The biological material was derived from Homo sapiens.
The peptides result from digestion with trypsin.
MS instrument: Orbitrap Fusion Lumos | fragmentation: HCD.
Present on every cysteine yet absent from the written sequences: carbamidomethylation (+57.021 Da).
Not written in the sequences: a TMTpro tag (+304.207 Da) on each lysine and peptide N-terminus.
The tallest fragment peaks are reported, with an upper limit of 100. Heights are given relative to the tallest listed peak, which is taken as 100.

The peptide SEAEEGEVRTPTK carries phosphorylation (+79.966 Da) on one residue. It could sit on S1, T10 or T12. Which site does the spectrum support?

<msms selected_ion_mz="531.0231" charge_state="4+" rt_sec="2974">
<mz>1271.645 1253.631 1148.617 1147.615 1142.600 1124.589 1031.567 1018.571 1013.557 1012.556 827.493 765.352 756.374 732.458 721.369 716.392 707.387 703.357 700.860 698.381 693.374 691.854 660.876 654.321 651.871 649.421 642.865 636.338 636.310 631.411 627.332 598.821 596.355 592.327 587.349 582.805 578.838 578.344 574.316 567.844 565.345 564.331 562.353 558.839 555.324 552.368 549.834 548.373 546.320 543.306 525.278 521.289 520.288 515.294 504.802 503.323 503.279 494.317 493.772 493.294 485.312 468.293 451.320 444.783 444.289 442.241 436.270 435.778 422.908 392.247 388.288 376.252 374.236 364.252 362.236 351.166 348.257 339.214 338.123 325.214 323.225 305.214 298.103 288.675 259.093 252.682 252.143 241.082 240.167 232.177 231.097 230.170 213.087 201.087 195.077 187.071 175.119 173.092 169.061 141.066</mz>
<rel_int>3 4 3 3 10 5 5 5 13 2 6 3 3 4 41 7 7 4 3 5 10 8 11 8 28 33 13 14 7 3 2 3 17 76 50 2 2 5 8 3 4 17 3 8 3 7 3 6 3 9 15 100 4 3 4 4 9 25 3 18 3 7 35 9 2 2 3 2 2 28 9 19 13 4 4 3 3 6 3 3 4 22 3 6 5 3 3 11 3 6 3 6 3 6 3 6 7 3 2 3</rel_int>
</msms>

site: T10 | peptide: SEAEEGEVRT[Phospho]PTK. The fragment evidence, y3++ at 325.214, y2+ at 552.368 and y3+ at 649.421, agrees with T10 but not with T12. A modification at T10 accounts for b2+ at 521.289, b3+ at 592.327 and b4+ at 721.369, whereas one at S1 does not.

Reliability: very strong, 99%
Peak labels:
b2+: 521.289
b3+: 592.327
y8-H3PO4++: 587.349
b4+: 721.369
y1+: 451.320
y3+: 649.421
y9-H3PO4++: 651.871
b1+: 392.247
y6-H3PO4++: 494.317
whole tag: 305.214
a2+: 493.294
a3+: 564.331
y8++: 636.338
int(EE-H2O): 241.082
a4+: 693.374
y5-H3PO4++: 444.783
b2-H2O+: 503.279
y6++: 543.306
b3-H2O+: 574.316
y9-H2O++: 691.854
y7-H3PO4++: 558.839
y10-H3PO4++: 716.392
y2+: 552.368
int(EG): 187.071
int(EA): 201.087
int(EE): 259.093
b4-H2O+: 703.357
y4-H3PO4+: 732.458
a1+: 364.252
y10-H2O++: 756.374
int(EA-CO): 173.092
y9++: 700.860
y3++: 325.214
y3-H2O+: 631.411
y5++: 493.772
int(EE-CO): 231.097
int(RT[Phospho]): 338.123
y7-H2O++: 598.821
y8-H2O++: 627.332
int(GEVR): 442.241
int(EG-H2O): 169.061